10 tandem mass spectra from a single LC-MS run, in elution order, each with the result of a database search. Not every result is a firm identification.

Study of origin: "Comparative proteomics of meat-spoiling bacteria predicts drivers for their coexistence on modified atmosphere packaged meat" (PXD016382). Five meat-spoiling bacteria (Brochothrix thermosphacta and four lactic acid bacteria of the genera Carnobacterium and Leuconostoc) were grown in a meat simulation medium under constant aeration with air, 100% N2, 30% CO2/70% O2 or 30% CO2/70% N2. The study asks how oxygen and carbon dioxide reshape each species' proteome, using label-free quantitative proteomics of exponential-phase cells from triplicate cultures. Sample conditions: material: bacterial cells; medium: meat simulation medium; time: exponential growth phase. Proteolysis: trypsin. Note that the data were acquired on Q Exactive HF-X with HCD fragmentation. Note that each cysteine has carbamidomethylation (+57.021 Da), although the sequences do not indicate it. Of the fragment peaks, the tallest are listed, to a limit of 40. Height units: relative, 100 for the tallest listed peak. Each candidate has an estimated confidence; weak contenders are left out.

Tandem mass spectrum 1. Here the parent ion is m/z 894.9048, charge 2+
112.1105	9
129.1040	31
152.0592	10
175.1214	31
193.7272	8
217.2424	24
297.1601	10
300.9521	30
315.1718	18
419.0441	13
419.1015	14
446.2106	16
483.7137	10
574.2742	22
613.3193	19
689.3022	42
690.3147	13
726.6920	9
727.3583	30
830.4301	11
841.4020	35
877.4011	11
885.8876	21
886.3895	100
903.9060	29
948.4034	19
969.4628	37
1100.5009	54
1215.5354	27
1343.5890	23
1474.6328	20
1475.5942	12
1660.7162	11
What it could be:
1. KGEMQDMQNNGN[Ammonia-loss]GQVR, 45%
2. KGEMQDMQNNGNGQ[Ammonia-loss]VR, 20%
3. KGEMQDMQNN[Ammonia-loss]GNGQVR, 5%
Positional isomers that this scan does not fully resolve.
Fragment ions for the leading candidate: 886.3895 parent-NH3++ | 1100.5009 y10 | 689.3022 b6 | 969.4628 y9 | 841.4020 y8 | 175.1214 y1 | 727.3583 y7 | 1215.5354 y11 | 1343.5890 y12 | 574.2742 b5 | 1474.6328 y13 | 613.3193 y6 | 948.4034 b8 | 315.1718 b3 | 446.2106 b4 | 1660.7162 y15 | 297.1601 b3-H2O

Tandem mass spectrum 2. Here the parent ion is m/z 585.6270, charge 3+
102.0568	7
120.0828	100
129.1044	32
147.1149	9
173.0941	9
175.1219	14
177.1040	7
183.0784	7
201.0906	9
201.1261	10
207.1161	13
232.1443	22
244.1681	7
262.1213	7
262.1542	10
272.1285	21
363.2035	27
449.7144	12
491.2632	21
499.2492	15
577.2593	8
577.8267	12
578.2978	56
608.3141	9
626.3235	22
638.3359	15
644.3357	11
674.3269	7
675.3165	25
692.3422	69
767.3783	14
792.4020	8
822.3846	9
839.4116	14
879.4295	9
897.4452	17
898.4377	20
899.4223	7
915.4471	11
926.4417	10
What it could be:
1. EAVKESPSSFNSQTSR via the M+1 peak, 99%
Fragment ions: 120.0828 imm. F | 692.3422 y6 | 578.2978 y5 | 363.2035 y3 | 675.3165 y6-NH3 | 626.3235 b6-H2O | 491.2632 y4 | 272.1285 SPS internal | 897.4452 b9-H2O | 839.4116 y7 | 175.1219 y1 | 449.7144 b9-NH3++ | 644.3357 b6 | 915.4471 b9 | 262.1542 y2 | 926.4417 y8 | 201.0906 b2 | 173.0941 a2 | 822.3846 y7-NH3 | 262.1213 FN internal | 102.0568 a1 | 674.3269 y6-H2O | 183.0784 b2-H2O

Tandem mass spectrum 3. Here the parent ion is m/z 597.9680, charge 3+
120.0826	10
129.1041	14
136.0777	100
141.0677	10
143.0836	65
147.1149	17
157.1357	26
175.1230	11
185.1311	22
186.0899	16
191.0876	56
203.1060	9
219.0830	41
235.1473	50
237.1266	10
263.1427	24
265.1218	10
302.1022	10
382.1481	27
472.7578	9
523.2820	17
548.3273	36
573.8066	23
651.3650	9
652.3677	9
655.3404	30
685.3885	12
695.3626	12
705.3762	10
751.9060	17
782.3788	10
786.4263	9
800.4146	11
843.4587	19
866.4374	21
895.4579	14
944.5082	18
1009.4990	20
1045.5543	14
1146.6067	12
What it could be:
1. SMYVYTTTGTHPYLR via the M+2 peak, 99%
Fragment ions: 136.0777 imm. Y | 191.0876 a2 | 235.1473 YV-CO internal | 219.0830 b2 | 548.3273 y4 | 655.3404 y11++ | 382.1481 b3 | 263.1427 YV internal | 573.8066 y10++ | 843.4587 y7 | 944.5082 y8 | 523.2820 y9++ | 1045.5543 y9 | 685.3885 y5 | 1146.6067 y10 | 175.1230 y1 | 237.1266 YT-CO internal | 265.1218 YT internal | 472.7578 y8++ | 203.1060 TT internal

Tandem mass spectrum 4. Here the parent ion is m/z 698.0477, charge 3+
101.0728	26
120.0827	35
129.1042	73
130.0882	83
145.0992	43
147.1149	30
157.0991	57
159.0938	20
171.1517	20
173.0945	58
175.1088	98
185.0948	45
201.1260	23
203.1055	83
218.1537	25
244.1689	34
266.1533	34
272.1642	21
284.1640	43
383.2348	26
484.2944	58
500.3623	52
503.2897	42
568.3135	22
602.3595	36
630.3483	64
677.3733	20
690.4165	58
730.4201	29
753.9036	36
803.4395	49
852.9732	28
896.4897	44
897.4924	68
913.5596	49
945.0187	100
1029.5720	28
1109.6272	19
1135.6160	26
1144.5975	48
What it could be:
1. TTPSVVSFKN[Deamidated]GEIQVGEVAK via the M+1 peak, 90%
Fragment ions: 945.0187 y18++ | 175.1088 a2 | 203.1055 b2 | 130.0882 y1-NH3 | 129.1042 y1-H2O | 630.3483 y18+++ | 157.0991 VG internal | 803.4395 y15++ | 1144.5975 y11 | 185.0948 b2-H2O | 896.4897 y17++ | 284.1640 PSV internal | 503.2897 y5 | 602.3595 y6 | 753.9036 y14++ | 120.0827 imm. F | 266.1533 PSV-H2O internal | 147.1149 y1 | 730.4201 y7 | 1029.5720 y10 | 852.9732 y16++ | 383.2348 PSVV internal | 101.0728 imm. Q | 218.1537 y2 | 201.1260 y2-NH3 | 272.1642 a3

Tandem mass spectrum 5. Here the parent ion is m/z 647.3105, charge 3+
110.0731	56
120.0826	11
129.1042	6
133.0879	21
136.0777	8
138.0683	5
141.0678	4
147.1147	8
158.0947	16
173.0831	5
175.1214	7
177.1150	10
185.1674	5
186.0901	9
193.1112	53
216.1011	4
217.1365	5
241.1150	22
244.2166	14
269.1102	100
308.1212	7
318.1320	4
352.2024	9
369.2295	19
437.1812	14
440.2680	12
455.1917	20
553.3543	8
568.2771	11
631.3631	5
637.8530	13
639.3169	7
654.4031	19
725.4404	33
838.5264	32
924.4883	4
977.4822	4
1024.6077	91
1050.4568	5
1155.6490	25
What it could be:
1. NANTIDDAFNYDKFYK via the M+1 peak, 40%
Fragment ions: 158.0947 a2 | 120.0826 imm. F | 186.0901 b2 | 147.1147 y1 | 136.0777 imm. Y | 977.4822 y7

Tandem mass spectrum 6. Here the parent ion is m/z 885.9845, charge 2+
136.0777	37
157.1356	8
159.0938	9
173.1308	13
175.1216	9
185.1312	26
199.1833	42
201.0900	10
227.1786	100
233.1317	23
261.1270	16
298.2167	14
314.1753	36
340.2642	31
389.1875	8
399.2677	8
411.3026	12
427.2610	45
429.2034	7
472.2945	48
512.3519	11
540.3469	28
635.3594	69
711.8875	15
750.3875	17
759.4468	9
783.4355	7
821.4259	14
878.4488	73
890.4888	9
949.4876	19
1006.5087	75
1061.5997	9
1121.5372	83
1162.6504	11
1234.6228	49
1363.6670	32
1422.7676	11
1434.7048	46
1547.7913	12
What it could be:
1. IAYPYTGIMGTAQAALK via the M+2 peak, 50%
2. QAEVLRSGGVIQQETR, 10%
More than one sequence is compatible with the scan.
Fragment ions for the leading candidate: 136.0777 imm. Y | 185.1312 b2 | 890.4888 y9 | 759.4468 y8 | 157.1356 a2

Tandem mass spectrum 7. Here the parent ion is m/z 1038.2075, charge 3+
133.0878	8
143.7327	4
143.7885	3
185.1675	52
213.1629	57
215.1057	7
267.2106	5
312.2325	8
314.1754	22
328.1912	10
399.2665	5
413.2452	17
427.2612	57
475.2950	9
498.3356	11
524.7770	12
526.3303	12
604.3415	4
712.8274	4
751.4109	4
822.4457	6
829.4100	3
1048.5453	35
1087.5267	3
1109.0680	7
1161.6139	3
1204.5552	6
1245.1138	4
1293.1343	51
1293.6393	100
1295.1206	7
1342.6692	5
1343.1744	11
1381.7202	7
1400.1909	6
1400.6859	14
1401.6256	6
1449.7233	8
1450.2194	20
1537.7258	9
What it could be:
1. VIVDVPTMQTNRPYDYGIPEAFESQLK via the M+2 peak, 80%
2. VIVDVPTMQTN[Deamidated]RPYDYGIPEAFESQLK via the M+1 peak, 10%
The extra dalton could be deamidation or an isotope peak.
Fragment ions for the leading candidate: 1293.6393 y22++ M+1 | 427.2612 b4 | 213.1629 b2 | 185.1675 a2 | 1293.1343 y22++ | 1048.5453 y9 | 314.1754 VDV internal | 1450.2194 y25++ M+1 | 1400.6859 y24++ M+1 | 526.3303 b5 | 524.7770 y9++ | 1343.1744 y23++ M+1 | 498.3356 a5 | 328.1912 IVD internal | 475.2950 y4 | 1449.7233 y25++ | 312.2325 b3 | 1381.7202 y12 | 215.1057 VD internal | 1400.1909 y24++ | 822.4457 y7 | 399.2665 a4 | 1342.6692 y23++ | 751.4109 y6 | 604.3415 y5

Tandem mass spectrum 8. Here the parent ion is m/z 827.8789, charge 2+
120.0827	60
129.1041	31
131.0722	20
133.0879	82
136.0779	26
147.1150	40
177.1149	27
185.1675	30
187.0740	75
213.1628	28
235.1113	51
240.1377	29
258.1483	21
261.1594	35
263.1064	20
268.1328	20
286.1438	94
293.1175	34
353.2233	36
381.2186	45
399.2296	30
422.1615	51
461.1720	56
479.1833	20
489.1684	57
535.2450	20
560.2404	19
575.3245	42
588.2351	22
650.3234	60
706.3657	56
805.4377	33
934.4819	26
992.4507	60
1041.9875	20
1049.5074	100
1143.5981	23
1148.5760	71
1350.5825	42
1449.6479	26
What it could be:
1. EDN[Deamidated]FVDEVMSQVNK, 95%
Fragment ions: 1049.5074 y9 | 1148.5760 y10 | 120.0827 imm. F | 489.1684 b4-H2O | 706.3657 y6 | 575.3245 y5 | 147.1150 y1 | 261.1594 y2 | 805.4377 y7 | 129.1041 y1-H2O | 934.4819 y8 | 588.2351 b5-H2O

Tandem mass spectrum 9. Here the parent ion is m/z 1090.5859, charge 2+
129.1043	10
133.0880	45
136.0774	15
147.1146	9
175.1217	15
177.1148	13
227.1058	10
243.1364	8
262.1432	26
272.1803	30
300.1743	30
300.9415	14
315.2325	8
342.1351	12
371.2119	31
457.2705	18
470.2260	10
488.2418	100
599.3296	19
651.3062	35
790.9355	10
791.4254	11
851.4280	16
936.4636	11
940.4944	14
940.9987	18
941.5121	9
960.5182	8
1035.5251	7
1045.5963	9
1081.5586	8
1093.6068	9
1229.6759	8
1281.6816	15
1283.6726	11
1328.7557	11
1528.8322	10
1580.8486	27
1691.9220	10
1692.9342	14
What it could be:
1. WLALDPEKLYVTVYPEDK via the M+1 peak, 99%
Fragment ions: 488.2418 y4 | 651.3062 y5 | 371.2119 b3 | 300.1743 b2 | 272.1803 a2 | 1580.8486 y13 | 262.1432 y2 | 599.3296 b5 | 940.9987 y16++ M+1 | 851.4280 y7 | 136.0774 imm. Y | 940.4944 y16++ | 1692.9342 b14 M+1 | 342.1351 DPE internal | 1328.7557 b11 | 1691.9220 b14 | 129.1043 y1-H2O | 227.1058 PE internal | 470.2260 y4-H2O | 147.1146 y1 | 1081.5586 parent-NH3++ | 1229.6759 b10

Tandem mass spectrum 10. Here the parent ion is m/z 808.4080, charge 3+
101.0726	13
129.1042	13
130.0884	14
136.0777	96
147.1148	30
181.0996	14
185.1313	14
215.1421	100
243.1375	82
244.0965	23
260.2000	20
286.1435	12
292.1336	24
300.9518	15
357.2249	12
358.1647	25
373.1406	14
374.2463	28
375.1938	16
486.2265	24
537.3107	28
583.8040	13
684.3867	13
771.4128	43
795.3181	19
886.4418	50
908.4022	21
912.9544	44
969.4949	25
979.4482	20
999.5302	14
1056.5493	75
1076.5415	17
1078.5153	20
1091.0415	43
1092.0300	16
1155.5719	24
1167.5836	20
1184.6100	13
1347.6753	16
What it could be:
1. IEDQLGDLAVYQGLDSFYNLK plus a sodium ion in place of a proton (+21.982 Da), site not determined, 90%
Fragment ions: 215.1421 a2 | 136.0777 imm. Y | 243.1375 b2 | 1056.5493 y9 | 886.4418 y7 | 912.9544 y16++ | 771.4128 y6 | 1091.0415 y19++ | 147.1148 y1 | 537.3107 y4 | 374.2463 y3 | 358.1647 b3 | 969.4949 y17++ | 486.2265 b4 | 292.1336 YQ internal | 1155.5719 y20++ | 244.0965 DQ internal | 1167.5836 y10-NH3 | 260.2000 y2 | 1076.5415 b10 | 1347.6753 y11 | 373.1406 EDQ internal | 999.5302 y8 | 130.0884 y1-NH3 | 185.1313 LA internal | 1184.6100 y10 | 684.3867 y5 | 129.1042 y1-H2O | 101.0726 imm. Q | 583.8040 y10-H2O++ | 286.1435 GLD internal